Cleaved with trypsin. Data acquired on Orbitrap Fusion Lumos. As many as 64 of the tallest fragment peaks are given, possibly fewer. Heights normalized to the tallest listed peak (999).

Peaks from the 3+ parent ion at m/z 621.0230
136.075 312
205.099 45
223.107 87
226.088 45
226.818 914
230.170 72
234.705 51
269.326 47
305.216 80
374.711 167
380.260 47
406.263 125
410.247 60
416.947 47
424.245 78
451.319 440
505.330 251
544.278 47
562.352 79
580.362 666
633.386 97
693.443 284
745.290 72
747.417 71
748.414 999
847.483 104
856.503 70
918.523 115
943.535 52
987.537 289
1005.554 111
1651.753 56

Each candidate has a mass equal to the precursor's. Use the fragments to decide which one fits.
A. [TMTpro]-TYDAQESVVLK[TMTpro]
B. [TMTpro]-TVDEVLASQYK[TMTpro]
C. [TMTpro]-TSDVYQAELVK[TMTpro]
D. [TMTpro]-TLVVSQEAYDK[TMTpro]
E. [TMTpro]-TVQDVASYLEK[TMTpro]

The peptide is [TMTpro]-TVQDVASYLEK[TMTpro] (E). The number of matched b and y ions is 2 for A, 3 for B, 2 for C, 2 for D and 12 for E.

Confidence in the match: firm
Labelled peaks:
136.08,imm. Y
305.22,intact tag
406.26,b1
451.32,y1
505.33,b2
562.35,y2-18
580.36,y2
633.39,b3
693.44,y3
748.41,b4
847.48,b5
856.50,y4
918.52,b6
943.54,y5
987.54,b7-18
1005.55,b7